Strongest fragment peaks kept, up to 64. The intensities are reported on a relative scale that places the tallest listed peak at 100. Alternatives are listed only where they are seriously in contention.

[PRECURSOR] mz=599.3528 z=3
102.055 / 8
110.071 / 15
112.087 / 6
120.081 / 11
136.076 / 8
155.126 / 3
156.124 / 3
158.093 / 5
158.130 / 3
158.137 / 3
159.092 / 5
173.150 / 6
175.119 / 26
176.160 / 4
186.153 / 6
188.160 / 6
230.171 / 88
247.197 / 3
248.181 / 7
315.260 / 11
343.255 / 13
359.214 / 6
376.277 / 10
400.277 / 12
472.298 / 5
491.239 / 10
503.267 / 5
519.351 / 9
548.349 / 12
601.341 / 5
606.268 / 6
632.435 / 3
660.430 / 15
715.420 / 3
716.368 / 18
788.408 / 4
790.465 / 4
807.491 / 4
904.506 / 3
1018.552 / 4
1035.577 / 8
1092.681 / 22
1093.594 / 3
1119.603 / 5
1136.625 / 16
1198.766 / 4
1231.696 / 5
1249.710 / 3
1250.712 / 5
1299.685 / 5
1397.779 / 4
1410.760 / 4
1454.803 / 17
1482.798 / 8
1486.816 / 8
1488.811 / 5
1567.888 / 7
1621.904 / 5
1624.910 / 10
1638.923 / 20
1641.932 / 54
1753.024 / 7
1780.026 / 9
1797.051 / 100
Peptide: [TMT6plex]-LGFITNNSSK[TMT6plex]TR 99%
Modifications: a TMT 6/10/11-plex tag on the N-terminus and a TMT 6/10/11-plex tag on K10
Elemental formula: C73[13C]8H136N20[15N]2O23
Precursor mass error: +0.4 ppm
Cleavages seen: 7 of 11
Taxon: Homo sapiens
Order not shown by the fragments: S8-T11
Annotation:
* 175.119 = y1
* 807.491 = y5
* 1035.577 = y7
* 1136.625 = y8
* 1249.710 = y9
* 343.255 = b1
* 400.277 = b2
* 660.430 = b4
* 158.093 = y1-NH3
* 790.465 = y5-NH3
* 904.506 = y6-NH3
* 1018.552 = y7-NH3
* 1119.603 = y8-NH3
* 1231.696 = y9-H2O
* 315.260 = a1
* 519.351 = a3
* 632.435 = a4
* 112.087 = imm R-NH3
* 120.081 = imm F
* 230.171 = whole tag
* 1250.712 = y9 M+1

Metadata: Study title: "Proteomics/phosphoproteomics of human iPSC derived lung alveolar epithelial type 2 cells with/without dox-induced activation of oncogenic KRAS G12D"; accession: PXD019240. The sample under study is from Homo sapiens. Conditions of this sample: strain: iPSC line with NKX2-1 GFP and SFTPC tdTomato reporters; material: iPSC-derived alveolar epithelial type 2 cells; genotype: doxycycline-inducible KRAS G12D in AAVS1; extract: whole proteome; tmt mix: doxycycline vs vehicle. The peptides result from digestion with trypsin. Spectra were acquired on Q Exactive HF-X. The software merged each recognised isotope cluster into one peak at charge 1.